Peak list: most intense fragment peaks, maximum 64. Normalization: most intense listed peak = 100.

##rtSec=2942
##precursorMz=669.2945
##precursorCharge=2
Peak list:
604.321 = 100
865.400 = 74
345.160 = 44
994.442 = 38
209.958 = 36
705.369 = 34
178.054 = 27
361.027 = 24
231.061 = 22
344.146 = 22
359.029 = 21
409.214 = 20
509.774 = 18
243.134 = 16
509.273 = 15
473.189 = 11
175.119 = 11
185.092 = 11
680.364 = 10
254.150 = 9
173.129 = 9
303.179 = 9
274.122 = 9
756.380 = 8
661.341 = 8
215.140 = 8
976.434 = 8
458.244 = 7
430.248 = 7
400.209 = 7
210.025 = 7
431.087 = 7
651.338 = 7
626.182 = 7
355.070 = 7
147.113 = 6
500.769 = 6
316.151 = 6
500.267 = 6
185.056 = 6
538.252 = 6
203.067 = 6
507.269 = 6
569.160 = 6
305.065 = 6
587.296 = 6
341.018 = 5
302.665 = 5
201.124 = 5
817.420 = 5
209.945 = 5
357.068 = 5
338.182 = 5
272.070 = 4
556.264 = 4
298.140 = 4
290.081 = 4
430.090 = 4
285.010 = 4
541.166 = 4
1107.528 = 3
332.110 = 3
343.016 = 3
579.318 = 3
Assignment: DDLEC[Carbamidomethyl]TPGFQR (near certain, 99%)
Mods: carbamidomethylation on C5
Bond coverage: 8 of 10
Precursor neutral mass: 1336.574 Da
Peak labels: 175.119 -> y1; 203.067 -> a2; 215.140 -> internal LE-CO; 231.061 -> b2; 243.134 -> internal LE; 272.070 -> internal EC[Carbamidomethyl]-H2O; 290.081 -> internal EC[Carbamidomethyl]; 302.665 -> y5 2+; 303.179 -> y2; 316.151 -> a3; 344.146 -> b3; 473.189 -> b4; 507.269 -> y4; 587.296 -> y5-NH3; 604.321 -> y5; 705.369 -> y6; 865.400 -> y7; 976.434 -> y8-H2O; 994.442 -> y8; 1107.528 -> y9

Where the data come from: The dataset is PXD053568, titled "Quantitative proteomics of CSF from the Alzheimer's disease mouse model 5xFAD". The sample under study is from Mus musculus. Enzyme: trypsin. Spectra were recorded on Q Exactive HF using HCD fragmentation.